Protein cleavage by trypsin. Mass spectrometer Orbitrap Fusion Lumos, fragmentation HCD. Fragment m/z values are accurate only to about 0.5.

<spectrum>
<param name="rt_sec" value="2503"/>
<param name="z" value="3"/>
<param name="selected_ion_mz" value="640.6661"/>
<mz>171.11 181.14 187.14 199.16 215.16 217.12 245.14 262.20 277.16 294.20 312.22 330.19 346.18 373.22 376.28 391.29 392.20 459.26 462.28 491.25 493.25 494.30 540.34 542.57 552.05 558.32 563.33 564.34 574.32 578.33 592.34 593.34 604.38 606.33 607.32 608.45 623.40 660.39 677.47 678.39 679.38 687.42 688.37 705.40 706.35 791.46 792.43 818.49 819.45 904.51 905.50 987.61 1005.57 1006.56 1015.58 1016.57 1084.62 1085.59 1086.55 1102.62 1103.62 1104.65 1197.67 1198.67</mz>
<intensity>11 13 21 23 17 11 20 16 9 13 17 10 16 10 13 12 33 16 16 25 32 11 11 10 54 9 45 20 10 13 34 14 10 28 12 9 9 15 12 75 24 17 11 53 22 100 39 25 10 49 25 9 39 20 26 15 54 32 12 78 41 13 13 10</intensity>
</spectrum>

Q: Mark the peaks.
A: {"215.16": "b2", "245.14": "y2-NH3", "262.20": "y2", "312.22": "b3-H2O", "330.19": "b3", "373.22": "y3-H2O", "391.29": "y3", "459.26": "b4", "462.28": "y4", "552.05": "y10(2+)", "563.33": "y5", "564.34": "y5+i", "578.33": "a5", "606.33": "b5", "607.32": "b5+i", "660.39": "y6-H2O", "678.39": "y6", "687.42": "b6-H2O", "705.40": "b6", "706.35": "b6+i", "791.46": "y7", "792.43": "y7+i", "818.49": "b7", "819.45": "b7+i", "904.51": "y8", "905.50": "y8+i", "1005.57": "y9", "1006.56": "y9+i", "1102.62": "y10", "1103.62": "y10+i", "1197.67": "y11-H2O", "1198.67": "y11-H2O+i"}

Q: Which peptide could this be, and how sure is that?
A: ITDEFVLPTIIDTAEDK [99%]

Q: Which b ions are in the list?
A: b2, b3, b4, b5, b6 and b7.

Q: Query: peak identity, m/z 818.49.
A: m/z 818.49 is labelled b7, which refers to the first 7 residues (ITDEFVL), charge 1+.